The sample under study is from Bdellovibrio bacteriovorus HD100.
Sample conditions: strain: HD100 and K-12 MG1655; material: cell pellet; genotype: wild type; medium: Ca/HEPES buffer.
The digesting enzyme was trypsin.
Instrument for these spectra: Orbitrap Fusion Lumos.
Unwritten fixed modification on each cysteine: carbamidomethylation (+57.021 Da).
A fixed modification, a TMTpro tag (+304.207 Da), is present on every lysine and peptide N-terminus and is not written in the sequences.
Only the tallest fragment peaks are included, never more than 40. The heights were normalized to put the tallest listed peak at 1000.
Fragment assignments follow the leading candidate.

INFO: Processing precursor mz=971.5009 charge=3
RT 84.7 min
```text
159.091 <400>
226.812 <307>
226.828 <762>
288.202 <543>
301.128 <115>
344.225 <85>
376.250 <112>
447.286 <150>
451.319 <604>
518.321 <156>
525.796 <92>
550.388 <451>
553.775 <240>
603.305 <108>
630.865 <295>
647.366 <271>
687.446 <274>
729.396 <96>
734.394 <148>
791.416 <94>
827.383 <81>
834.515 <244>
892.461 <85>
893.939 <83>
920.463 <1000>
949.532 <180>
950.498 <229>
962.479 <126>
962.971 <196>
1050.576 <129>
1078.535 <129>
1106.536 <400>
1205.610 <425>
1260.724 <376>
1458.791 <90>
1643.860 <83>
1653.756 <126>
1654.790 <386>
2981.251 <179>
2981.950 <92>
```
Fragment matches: 451.32: y1 +K; 550.39: y2 +V; 687.45: y3 +H; 344.23: y3++; 834.52: y4 +F; 949.53: y5 +D; 1050.58: y6 +T; 525.80: y6++; 1260.72: y8 +PL; 630.87: y8++; 376.25: b1 +A; 447.29: b2 +A; 518.32: b3 +A; 647.37: b4 +E; 734.39: b5 +S; 791.42: b6 +G; 920.46: b7 +E; 1106.54: b8 +W; 1205.61: b9 +V; 892.46: a7; 301.13: WN internal; 159.09: W immonium
Rank 1: AAAESGEWVWNM(+15.99)PLTDFHVK [high, 99%]
PTMs: oxidation on M12
Monoisotopic mass: 2911.4824 Da
Precursor mass error: -0.5 ppm
Intensity explained: 61%
Cleavages seen: 16 of 19
Protein: Probable cytosol aminopeptidase (pepA, Q6MH10)
Order not shown by the fragments: W10-M12, P13-L14